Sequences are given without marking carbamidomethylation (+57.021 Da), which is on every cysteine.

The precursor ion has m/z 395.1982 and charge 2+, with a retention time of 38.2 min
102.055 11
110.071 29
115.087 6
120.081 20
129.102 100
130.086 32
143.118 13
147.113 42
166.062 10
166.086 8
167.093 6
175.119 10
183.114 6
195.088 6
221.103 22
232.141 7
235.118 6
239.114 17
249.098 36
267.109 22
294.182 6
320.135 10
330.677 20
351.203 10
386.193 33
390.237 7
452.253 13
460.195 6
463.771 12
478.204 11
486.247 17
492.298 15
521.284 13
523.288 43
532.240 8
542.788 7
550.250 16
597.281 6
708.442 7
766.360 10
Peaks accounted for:
  147.113 y1 +K
  294.182 y2 +F
  351.203 y3 +G
  452.253 y4 +T
  523.288 y5 +A
  330.677 y6++ +H
  267.109 b2 +EH
  129.102 y1-H2O
  130.086 y1-NH3
  249.098 b2-H2O
  320.135 b3-H2O
  478.204 b5-H2O
  102.055 a1
  239.114 a2
  386.193 parent-H2O++
  110.071 immonium H
  120.081 immonium F
Top hit: EHATGFK (confidence 99%)
Modifications: none | Bond coverage: 6 of 6 | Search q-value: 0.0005 | Neutral mass: 788.382 Da | Order not shown by the fragments: none

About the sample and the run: Digest: trypsin. Fragmentation was carried out by HCD, with Orbitrap Exploris 480 as the instrument.